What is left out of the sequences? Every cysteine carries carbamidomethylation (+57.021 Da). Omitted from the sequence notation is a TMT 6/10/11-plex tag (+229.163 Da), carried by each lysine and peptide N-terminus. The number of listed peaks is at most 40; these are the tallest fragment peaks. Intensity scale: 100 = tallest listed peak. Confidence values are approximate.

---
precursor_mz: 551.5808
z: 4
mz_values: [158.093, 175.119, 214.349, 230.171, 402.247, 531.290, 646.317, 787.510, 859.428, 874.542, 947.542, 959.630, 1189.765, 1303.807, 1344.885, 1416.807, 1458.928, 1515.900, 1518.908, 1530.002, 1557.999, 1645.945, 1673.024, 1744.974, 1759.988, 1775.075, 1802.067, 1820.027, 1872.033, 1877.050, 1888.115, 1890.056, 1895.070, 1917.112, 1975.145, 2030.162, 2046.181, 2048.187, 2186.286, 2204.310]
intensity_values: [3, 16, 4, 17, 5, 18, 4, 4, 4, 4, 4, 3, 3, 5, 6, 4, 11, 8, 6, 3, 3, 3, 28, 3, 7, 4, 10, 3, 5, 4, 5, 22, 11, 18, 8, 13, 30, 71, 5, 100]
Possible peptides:
#1 AKESLKNVDENIR, probability 99%
Calculated mass: 2202.2941 Da; Intensity explained: 29%; Bond coverage: 8 of 12; Protein: Pinin (PNN, Q9H307); Taxon: Homo sapiens; Neutral mass: 2202.294 Da; Order not fixed by the main ion series: A1-E3, L5-K6, N11-I12
Peak identities: 158.093 = y1-NH3; 175.119 = y1; 230.171 = whole tag; 402.247 = y3; 531.290 = y4; 646.317 = y5; 787.510 = b3; 859.428 = y7; 874.542 = b4; 1344.885 = b6; 1416.807 = y10; 1458.928 = b7; 1530.002 = a8; 1557.999 = b8; 1673.024 = b9; 1802.067 = b10

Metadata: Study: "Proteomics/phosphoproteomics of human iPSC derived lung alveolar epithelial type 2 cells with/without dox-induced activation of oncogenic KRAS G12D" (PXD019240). This sample is of Homo sapiens origin. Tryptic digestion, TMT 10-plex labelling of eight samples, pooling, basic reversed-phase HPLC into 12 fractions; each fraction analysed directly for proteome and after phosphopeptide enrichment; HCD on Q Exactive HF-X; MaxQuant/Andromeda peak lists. Sample conditions: strain: iPSC line with NKX2-1 GFP and SFTPC tdTomato reporters; material: iPSC-derived alveolar epithelial type 2 cells; genotype: doxycycline-inducible KRAS G12D in AAVS1; extract: whole proteome; tmt mix: doxycycline vs vehicle. enzyme=trypsin. Analysis was carried out on Q Exactive HF-X. Processing: isotope clusters collapsed and converted to charge 1; other peaks left as measured.